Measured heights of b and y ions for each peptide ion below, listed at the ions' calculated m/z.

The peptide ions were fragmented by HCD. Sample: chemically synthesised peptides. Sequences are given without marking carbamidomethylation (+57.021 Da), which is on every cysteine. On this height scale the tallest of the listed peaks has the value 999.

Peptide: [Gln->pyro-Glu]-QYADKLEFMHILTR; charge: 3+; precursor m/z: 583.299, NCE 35
    1246.56 / 20 b10
    1159.63 / 60 y9
    1109.50 / 100 b9
    1046.55 / 110 y8
    978.46 / 100 b8
    917.50 / 140 y7
    831.39 / 160 b7
    770.43 / 160 y6
    737.40 / 80 y12++
    701.88 / 110 y11++
    680.32 / 20 b11++
    644.37 / 180 y10++
    639.39 / 639 y5
    623.78 / 150 b10++
    589.26 / 30 b5
    580.32 / 280 y9++
    523.78 / 160 y8++
    502.33 / 999 y4
    461.17 / 40 b4
    459.25 / 160 y7++
    389.25 / 709 y3
    385.72 / 130 y6++
    346.14 / 60 b3
    320.20 / 529 y5++
    276.17 / 120 y2
    275.10 / 80 b2
    175.12 / 160 y1

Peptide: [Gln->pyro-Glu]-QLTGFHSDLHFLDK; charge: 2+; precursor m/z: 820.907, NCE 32
    1494.70 / 50 b13
    1379.67 / 70 b12
    1266.59 / 180 b11
    1119.52 / 430 b10
    1111.55 / 340 y9
    982.46 / 829 b9
    974.49 / 470 y8
    887.46 / 120 y7
    869.38 / 639 b8
    772.44 / 210 y6
    754.35 / 110 b7
    747.85 / 430 b13++
    690.34 / 70 b12++
    667.32 / 350 b6
    659.35 / 280 y5
    658.33 / 90 y11++
    633.80 / 440 b11++
    560.26 / 999 b10++
    556.28 / 410 y9++
    522.29 / 599 y4
    383.19 / 350 b4
    375.22 / 569 y3
    326.17 / 280 b3
    262.14 / 749 y2
    225.12 / 360 b2
    147.11 / 280 y1

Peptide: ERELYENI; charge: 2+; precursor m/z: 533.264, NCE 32
    934.43 / 519 b7
    820.38 / 869 b6
    691.34 / 999 b5
    528.28 / 909 b4
    415.19 / 260 b3
    410.70 / 20 b6++
    286.15 / 20 b2
    246.14 / 210 y2
    132.10 / 260 y1

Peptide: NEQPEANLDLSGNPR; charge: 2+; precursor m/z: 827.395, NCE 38
    1410.70 / 10 y13
    1282.64 / 999 y12
    1185.59 / 130 y11
    1056.54 / 330 y10
    985.51 / 250 y9
    871.46 / 210 y8
    758.38 / 340 y7
    643.35 / 779 y6
    641.82 / 30 y12++
    530.27 / 260 y5
    469.20 / 10 b4
    443.24 / 130 y4
    386.21 / 40 y3
    372.15 / 290 b3
    272.17 / 280 y2
    244.09 / 440 b2
    175.12 / 60 y1

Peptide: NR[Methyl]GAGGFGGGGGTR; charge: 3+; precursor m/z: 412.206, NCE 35
    731.36 / 50 b8
    708.34 / 30 y8
    674.34 / 80 b7
    561.27 / 749 y7
    527.27 / 999 b6
    504.25 / 410 y6
    470.25 / 100 b5
    447.23 / 470 y5
    413.23 / 40 b4
    390.21 / 440 y4
    342.19 / 30 b3
    333.19 / 250 y3
    285.17 / 30 b2
    276.17 / 60 y2
    264.14 / 10 b6++
    252.63 / 40 y6++
    224.12 / 100 y5++
    195.61 / 60 y4++
    175.12 / 140 y1

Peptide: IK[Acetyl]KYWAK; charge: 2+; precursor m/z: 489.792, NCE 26
    865.49 / 410 y6
    832.47 / 180 b6
    761.43 / 50 b5
    695.39 / 999 y5
    575.36 / 60 b4
    567.29 / 270 y4
    433.25 / 699 y6++
    416.74 / 40 b6++
    412.29 / 20 b3
    404.23 / 110 y3
    284.20 / 420 b2
    218.15 / 140 y2
    147.11 / 270 y1

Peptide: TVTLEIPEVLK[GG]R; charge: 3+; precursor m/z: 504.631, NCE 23
    1097.63 / 40 y8
    982.55 / 10 b9
    968.59 / 40 y7
    883.48 / 30 b8
    855.50 / 579 y6
    758.45 / 60 y5
    705.92 / 20 y11++
    657.38 / 250 b6
    656.39 / 999 y10++
    629.41 / 130 y4
    605.86 / 90 y9++
    549.32 / 90 y8++
    544.30 / 120 b5
    530.34 / 180 y3
    484.80 / 100 y7++
    428.26 / 759 y6++
    417.26 / 90 y2
    415.26 / 20 b4
    315.21 / 40 y4++
    302.17 / 60 b3
    265.67 / 30 y3++
    201.12 / 440 b2
    175.12 / 40 y1

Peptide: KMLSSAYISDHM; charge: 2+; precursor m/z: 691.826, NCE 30
    1254.55 / 518 y11
    1233.59 / 19 b11
    1123.51 / 999 y10
    1096.53 / 407 b10
    1010.42 / 851 y9
    981.51 / 55 b9
    923.39 / 388 y8
    894.48 / 148 b8
    836.36 / 222 y7
    781.39 / 185 b7
    765.32 / 351 y6
    618.33 / 167 b6
    617.30 / 351 b11++
    602.26 / 333 y5
    547.29 / 74 b5
    489.18 / 703 y4
    460.26 / 111 b4
    402.14 / 240 y3
    373.23 / 333 b3
    287.12 / 851 y2
    260.14 / 296 b2
    150.06 / 37 y1